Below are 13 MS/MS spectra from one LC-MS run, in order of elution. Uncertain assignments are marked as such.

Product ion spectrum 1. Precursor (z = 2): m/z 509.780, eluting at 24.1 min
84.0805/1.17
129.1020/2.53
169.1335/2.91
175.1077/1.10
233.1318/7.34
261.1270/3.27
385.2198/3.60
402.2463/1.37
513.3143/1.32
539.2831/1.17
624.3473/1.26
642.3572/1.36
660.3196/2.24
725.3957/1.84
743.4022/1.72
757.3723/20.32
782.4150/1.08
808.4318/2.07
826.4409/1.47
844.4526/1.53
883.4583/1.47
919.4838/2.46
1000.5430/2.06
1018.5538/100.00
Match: RLDKETTGV
Est. probability: 90%
Peak labels: 1018.55 = parent | 385.22 = b3 | 725.40 = b6-18 | 743.40 = b6 | 844.45 = b7 | 883.46 = b8-18 | 826.44 = b7-18 | 642.36 = b5 | 513.31 = b4 | 624.35 = b5-18 | 84.08 = imm. K-17 | 175.11 = y2

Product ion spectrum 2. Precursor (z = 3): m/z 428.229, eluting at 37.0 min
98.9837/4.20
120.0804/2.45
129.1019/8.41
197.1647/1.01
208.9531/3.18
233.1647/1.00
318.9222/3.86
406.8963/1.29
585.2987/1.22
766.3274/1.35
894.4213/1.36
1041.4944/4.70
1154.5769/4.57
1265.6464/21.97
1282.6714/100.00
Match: KLFKDDM(ox)EKL
Est. probability: 90%
Peak labels: 1282.67 = parent | 1041.49 = y8 | 1154.58 = y9 | 120.08 = imm. F | 894.42 = b7 | 766.33 = y6 | 406.90 = parent-64^3+

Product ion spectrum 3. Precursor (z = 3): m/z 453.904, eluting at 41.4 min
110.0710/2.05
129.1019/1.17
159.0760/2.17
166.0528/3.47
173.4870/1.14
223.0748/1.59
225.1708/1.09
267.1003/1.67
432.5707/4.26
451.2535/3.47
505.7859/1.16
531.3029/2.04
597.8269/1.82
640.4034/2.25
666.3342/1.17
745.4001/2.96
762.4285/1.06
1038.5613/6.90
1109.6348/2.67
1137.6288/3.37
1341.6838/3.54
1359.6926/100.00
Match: RLFNVDRHVGM(ox)
Est. probability: 99%
Peak labels: 1359.69 = parent | 1038.56 = b8 | 432.57 = parent-64^3+ | 166.05 = y1 | 451.25 = b7^2+ | 1137.63 = b9 | 745.40 = b6 | 1109.63 = a9 | 159.08 = y2-64 | 110.07 = imm. H | 531.30 = b4 | 597.83 = b10^2+ | 223.07 = y2 | 666.33 = y6-64

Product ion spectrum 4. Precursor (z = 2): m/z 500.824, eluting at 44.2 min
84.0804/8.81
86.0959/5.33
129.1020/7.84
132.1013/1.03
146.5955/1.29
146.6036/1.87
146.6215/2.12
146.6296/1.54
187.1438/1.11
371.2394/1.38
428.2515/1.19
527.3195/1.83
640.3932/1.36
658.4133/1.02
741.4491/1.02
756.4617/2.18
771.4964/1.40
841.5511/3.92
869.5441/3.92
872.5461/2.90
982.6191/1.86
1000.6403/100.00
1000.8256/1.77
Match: KTLGKEVLL
Est. probability: 65%
Other candidates: KTLGVLEKI [20%]; KTIQTIALI [5%]
Another sequence also explains some of the peaks.
Peak labels (best match): 1000.64 = parent | 84.08 = imm. K-17 | 86.10 = imm. L/I | 841.55 = a8 | 869.54 = b8 | 872.55 = y8 | 756.46 = b7 | 771.50 = y7 | 132.10 = y1 | 658.41 = y6

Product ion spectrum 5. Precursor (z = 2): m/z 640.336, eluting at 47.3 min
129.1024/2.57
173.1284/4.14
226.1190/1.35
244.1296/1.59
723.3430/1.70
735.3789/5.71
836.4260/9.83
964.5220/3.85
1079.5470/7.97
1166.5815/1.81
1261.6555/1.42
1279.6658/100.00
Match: SIDKTGENFRL
Est. probability: 90%
Peak labels: 1279.67 = parent | 836.43 = y7 | 1079.55 = y9 | 735.38 = y6 | 173.13 = a2 | 964.52 = y8

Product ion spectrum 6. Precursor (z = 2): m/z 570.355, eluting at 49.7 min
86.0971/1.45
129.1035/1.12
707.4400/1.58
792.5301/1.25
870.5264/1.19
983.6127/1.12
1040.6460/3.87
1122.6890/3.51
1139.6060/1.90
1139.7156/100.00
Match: RIAGIRGIQGV
Est. probability: 60%
Peak labels: 707.44 = b7-17 | 86.10 = imm. L/I | 870.53 = y9 | 983.61 = y10

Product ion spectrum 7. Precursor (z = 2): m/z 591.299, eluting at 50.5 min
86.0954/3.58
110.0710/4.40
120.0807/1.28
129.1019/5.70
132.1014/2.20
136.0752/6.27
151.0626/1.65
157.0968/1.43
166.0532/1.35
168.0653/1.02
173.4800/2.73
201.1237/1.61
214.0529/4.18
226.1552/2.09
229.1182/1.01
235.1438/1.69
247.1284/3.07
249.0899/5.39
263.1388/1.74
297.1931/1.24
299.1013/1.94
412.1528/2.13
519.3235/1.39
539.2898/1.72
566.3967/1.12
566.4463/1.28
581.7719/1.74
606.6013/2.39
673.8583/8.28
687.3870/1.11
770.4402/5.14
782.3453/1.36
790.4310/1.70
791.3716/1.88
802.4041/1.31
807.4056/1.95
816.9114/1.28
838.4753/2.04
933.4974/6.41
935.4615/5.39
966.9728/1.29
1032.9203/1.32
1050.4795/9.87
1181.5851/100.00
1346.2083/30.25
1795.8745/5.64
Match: TM(ox)YPKAVQDL
Est. probability: 99%
Peak labels: 1181.59 = parent | 933.50 = y8 | 136.08 = imm. Y | 935.46 = b8 | 249.09 = b2 | 770.44 = y7 | 86.10 = imm. L/I | 247.13 = y2 | 132.10 = y1 | 412.15 = b3 | 807.41 = b7 | 297.19 = internal PKA | 229.12 = y2-18

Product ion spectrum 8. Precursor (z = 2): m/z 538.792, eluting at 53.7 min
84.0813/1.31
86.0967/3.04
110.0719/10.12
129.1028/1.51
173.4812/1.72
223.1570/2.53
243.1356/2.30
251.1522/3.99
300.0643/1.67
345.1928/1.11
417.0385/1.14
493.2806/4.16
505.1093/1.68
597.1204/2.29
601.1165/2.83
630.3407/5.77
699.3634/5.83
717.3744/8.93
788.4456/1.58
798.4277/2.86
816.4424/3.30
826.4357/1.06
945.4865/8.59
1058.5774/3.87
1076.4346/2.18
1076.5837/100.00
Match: HLLEHSVEL
Est. probability: 99%
Peak labels: 1076.58 = parent | 110.07 = imm. H | 717.37 = b6 | 945.49 = b8 | 699.36 = b6-18 | 630.34 = b5 | 493.28 = b4 | 251.15 = b2 | 816.44 = b7 | 86.10 = imm. L/I | 798.43 = b7-18 | 223.16 = a2 | 243.14 = y2-18 | 788.45 = a7 | 826.44 = y7

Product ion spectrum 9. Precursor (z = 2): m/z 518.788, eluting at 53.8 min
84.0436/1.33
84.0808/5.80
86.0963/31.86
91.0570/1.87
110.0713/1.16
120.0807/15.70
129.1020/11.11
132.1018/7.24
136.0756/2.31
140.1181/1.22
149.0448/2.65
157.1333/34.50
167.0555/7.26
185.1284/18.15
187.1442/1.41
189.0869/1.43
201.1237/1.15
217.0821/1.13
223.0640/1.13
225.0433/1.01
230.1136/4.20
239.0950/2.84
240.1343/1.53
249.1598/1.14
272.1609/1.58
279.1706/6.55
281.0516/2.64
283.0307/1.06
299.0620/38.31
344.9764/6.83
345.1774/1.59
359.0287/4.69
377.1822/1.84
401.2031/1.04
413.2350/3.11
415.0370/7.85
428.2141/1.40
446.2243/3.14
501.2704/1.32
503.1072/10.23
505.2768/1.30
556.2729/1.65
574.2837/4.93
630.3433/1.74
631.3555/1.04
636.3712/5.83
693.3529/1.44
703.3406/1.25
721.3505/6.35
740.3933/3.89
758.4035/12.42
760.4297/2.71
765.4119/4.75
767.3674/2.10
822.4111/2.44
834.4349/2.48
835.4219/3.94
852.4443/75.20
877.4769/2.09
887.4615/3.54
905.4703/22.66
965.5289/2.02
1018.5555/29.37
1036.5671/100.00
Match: ALSEKTQFL
Est. probability: 99%
Peak labels: 1036.57 = parent | 852.44 = y7 | 157.13 = a2 | 86.10 = imm. L/I | 905.47 = b8 | 185.13 = b2 | 120.08 = imm. F | 758.40 = b7 | 132.10 = y1 | 279.17 = y2 | 636.37 = y5 | 84.08 = imm. K-17 | 765.41 = y6 | 230.11 = internal TQ | 835.42 = y7-17 | 740.39 = b7-18 | 887.46 = b8-18 | 446.22 = internal SEKT | 834.43 = y7-18 | 877.48 = a8 | 965.53 = y8 | 377.18 = internal TQF | 630.34 = b6 | 345.18 = internal SEK | 272.16 = b3 | 189.09 = internal SE-28 | 84.04 = imm. E-18 | 505.28 = internal KTQF | 201.12 = internal LS | 217.08 = internal SE | 401.20 = b4

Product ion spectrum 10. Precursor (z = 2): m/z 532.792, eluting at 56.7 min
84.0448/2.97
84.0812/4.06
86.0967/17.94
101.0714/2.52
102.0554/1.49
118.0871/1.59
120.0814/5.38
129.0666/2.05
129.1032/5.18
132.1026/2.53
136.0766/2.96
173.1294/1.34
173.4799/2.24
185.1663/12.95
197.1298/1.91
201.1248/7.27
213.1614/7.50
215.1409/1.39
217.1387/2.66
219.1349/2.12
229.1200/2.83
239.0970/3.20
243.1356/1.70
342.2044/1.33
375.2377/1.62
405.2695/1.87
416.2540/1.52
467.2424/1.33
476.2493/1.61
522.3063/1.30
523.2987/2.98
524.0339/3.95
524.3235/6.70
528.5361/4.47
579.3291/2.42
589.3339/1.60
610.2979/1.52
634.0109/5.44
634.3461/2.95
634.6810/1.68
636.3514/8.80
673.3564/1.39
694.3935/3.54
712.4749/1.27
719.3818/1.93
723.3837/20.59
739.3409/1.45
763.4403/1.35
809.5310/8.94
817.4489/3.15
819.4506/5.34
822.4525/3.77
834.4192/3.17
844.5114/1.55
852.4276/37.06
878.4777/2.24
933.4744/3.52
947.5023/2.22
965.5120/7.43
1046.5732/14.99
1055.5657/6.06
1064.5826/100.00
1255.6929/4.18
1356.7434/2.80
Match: VLESGGFRSL
Est. probability: 99%
Peak labels: 1064.58 = parent | 852.43 = y8 | 723.38 = y7 | 86.10 = imm. L/I | 185.17 = a2 | 636.35 = y6 | 213.16 = b2 | 965.51 = y9 | 201.12 = y2-18 | 120.08 = imm. F | 834.42 = y8-18 | 84.04 = imm. E-18 | 132.10 = y1 | 579.33 = y5 | 947.50 = y9-18 | 219.13 = y2 | 375.24 = y3 | 102.06 = imm. E | 467.24 = b9^2+ | 342.20 = b3 | 522.31 = y4

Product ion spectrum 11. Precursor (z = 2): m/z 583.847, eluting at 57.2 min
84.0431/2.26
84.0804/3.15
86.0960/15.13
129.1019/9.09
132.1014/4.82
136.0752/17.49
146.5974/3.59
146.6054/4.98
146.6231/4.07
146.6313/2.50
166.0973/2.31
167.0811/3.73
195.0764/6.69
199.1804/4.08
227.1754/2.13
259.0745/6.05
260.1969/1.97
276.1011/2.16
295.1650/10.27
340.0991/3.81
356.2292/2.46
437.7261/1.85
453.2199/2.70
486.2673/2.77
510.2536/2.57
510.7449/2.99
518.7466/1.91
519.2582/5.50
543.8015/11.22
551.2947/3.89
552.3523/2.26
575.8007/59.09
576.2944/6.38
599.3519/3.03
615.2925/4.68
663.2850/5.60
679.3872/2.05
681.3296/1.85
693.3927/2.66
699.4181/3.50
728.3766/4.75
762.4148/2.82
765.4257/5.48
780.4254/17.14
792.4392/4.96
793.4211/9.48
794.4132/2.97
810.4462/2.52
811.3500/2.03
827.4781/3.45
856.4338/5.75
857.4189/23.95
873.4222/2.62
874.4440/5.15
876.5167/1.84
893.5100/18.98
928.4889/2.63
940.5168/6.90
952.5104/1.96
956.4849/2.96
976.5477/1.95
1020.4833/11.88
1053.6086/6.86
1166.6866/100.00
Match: ILM(ox)EKYLKL
Est. probability: 75%
Other candidates: LLDQRPSPKL [5%]
Another sequence also explains some of the peaks.
Peak labels (best match): 1166.69 = parent | 136.08 = imm. Y | 86.10 = imm. L/I | 940.52 = y7 | 1053.61 = y8 | 132.10 = y1 | 199.18 = a2 | 84.08 = imm. K-17 | 794.41 = b6 | 84.04 = imm. E-18 | 227.18 = b2 | 260.20 = y2 | 876.52 = y7-64

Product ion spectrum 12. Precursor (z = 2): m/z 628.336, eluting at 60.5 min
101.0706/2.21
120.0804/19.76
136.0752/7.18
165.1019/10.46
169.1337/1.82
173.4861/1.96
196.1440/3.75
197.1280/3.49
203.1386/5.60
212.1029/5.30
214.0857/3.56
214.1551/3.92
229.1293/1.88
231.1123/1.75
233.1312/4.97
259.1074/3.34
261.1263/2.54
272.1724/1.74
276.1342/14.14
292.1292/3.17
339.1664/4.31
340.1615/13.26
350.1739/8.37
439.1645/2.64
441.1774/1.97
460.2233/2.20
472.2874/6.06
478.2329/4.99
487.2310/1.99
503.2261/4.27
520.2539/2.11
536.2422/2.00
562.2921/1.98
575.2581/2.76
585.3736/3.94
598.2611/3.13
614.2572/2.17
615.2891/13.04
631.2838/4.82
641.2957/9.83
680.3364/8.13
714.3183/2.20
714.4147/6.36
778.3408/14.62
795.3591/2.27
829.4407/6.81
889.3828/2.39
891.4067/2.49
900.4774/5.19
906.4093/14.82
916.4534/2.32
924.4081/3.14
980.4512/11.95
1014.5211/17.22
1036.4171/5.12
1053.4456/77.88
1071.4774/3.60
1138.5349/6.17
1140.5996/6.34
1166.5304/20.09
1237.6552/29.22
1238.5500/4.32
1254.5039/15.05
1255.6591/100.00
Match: QLNADEISLRP
Est. probability: 90%
Peak labels: 1255.66 = parent | 1014.52 = y9 | 829.44 = y7 | 714.41 = y6 | 1140.60 = b10 | 472.29 = y4 | 900.48 = y8 | 339.17 = b3-17 | 585.37 = y5 | 214.16 = a2 | 101.07 = a1 | 562.29 = b10-17^2+ | 272.17 = y2
Another precursor seems to contribute: FQPNQYQM(ox)LA (2+), giving 203.14 = y2 | 276.13 = b2 | 350.17 = y3 | 478.23 = y4 | 487.23 = b4 | 615.29 = b5 | 641.30 = y5 | 906.41 = b7 | 980.45 = y8 | 1053.45 = b8 | 1166.53 = b9

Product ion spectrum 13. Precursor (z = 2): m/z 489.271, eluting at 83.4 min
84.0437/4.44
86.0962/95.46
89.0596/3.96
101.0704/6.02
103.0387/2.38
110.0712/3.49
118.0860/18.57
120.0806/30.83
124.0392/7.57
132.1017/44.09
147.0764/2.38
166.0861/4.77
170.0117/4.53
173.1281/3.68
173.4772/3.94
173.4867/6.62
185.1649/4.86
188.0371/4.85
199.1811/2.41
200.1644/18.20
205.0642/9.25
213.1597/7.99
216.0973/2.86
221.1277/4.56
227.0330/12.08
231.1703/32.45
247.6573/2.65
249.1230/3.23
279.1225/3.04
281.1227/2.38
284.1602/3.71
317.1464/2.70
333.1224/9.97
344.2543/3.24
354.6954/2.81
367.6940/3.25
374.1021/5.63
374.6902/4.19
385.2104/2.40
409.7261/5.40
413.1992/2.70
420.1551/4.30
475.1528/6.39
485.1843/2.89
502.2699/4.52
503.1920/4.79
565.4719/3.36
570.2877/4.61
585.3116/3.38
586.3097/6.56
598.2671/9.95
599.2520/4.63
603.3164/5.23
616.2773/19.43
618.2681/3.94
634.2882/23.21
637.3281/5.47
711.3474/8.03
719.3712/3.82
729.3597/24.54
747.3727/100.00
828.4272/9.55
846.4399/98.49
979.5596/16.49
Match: GM(ox)QSTILVL
Est. probability: 99%
Peak labels: 747.37 = b7 | 846.44 = b8 | 86.10 = imm. L/I | 132.10 = y1 | 231.17 = y2 | 729.36 = b7-18 | 634.29 = b6 | 616.28 = b6-18 | 333.12 = b3 | 828.43 = b8-18 | 205.06 = b2 | 213.16 = y2-18 | 101.07 = imm. Q | 503.19 = b5-18 | 570.29 = b6-64 | 84.04 = imm. Q-17 | 420.16 = b4 | 719.37 = a7 | 344.25 = y3 | 216.10 = internal QS | 317.15 = internal QST

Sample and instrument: Sampled organism(s): Homo sapiens. Protease treatment was omitted before the peptides were measured. Data acquired on Orbitrap Fusion.